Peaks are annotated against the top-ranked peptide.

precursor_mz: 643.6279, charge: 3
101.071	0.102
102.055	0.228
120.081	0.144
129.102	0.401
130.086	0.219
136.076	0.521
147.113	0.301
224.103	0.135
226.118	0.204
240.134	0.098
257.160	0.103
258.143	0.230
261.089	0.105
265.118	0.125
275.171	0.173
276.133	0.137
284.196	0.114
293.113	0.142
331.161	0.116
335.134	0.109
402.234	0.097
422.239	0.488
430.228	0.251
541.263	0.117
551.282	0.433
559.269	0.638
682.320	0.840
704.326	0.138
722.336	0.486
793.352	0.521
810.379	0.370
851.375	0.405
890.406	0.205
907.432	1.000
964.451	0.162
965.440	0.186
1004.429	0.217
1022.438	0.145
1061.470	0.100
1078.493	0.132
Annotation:
101.071,immonium Q
102.055,immonium E
120.081,immonium F
129.102,y1-H2O
130.086,y1-NH3
136.076,immonium Y
147.113,y1
226.118,internal PQ
257.160,y2-H2O
258.143,y2-NH3
261.089,internal ME
265.118,internal EY-CO
275.171,y2
276.133,internal FQ
293.113,internal EY
331.161,b3
402.234,a4
422.239,y3
430.228,b4
541.263,b5-H2O
551.282,y4
559.269,b5
682.320,y5
704.326,b6-H2O
722.336,b6
793.352,y6-NH3
810.379,y6
851.375,b7
890.406,y7-NH3
907.432,y7
964.451,y8
1004.429,b9-H2O
1022.438,b9
1061.470,y9-NH3
1078.493,y9
Best hit: KSDVEYENGPQMEFQK
Probability: 99%
Monoisotopic mass: 1927.8622 Da | Precursor error: -0.2 ppm | Cleavages seen: 13 of 15 | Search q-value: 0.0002 | Measured neutral mass: 1927.862 Da | Order not shown by the fragments: K1-D3

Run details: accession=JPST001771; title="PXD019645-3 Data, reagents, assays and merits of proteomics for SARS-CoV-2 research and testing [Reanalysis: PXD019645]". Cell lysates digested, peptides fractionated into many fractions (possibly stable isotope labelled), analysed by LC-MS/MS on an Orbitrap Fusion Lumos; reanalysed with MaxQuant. Experimental condition: material: cells. Proteolysis: trypsin. Analysis was carried out on Orbitrap Fusion Lumos.